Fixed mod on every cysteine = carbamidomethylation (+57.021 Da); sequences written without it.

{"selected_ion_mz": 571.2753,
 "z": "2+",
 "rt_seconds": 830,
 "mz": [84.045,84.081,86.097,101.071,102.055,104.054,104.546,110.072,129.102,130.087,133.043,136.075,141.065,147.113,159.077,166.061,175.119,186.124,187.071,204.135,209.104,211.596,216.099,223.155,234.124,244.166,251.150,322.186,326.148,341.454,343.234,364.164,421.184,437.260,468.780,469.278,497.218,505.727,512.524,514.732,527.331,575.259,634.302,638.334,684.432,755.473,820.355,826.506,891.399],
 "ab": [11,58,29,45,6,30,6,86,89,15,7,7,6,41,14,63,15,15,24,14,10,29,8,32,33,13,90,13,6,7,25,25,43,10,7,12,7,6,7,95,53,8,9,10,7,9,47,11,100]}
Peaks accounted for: 84.045 imm(E-H2O); 84.081 imm(K-NH3); 86.097 imm(L/I); 102.055 imm(E); 110.072 imm(H); 129.102 y1-H2O+; 130.087 y1-NH3+; 133.043 imm(C(cam)); 147.113 y1+; 159.077 internal GE-CO; 186.124 y2-H2O+; 187.071 internal GE; 204.135 y2+; 209.104 internal HA; 223.155 a2+; 251.150 b2+; 322.186 b3+; 364.164 y3+; 421.184 y4+; 505.727 y10-H2O++; 514.732 y10++; 634.302 y6+; 820.355 y8+; 891.399 y9+
Proposed peptide: IHAGENVGCGK
ID confidence: 99%
Calculated mass: 1140.5346 Da; Error: +1.3 ppm; Explained intensity: 67%; Bonds covered: 8 of 10; Observed mass: 1140.536 Da

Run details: The sample: organism: human gut metagenome; material: feces; clinical group: healthy; extract: protein fraction from sequential DNA/RNA/protein extraction, in-gel tryptic digest. Enzyme used for proteolysis: trypsin. Run on Q Exactive HF.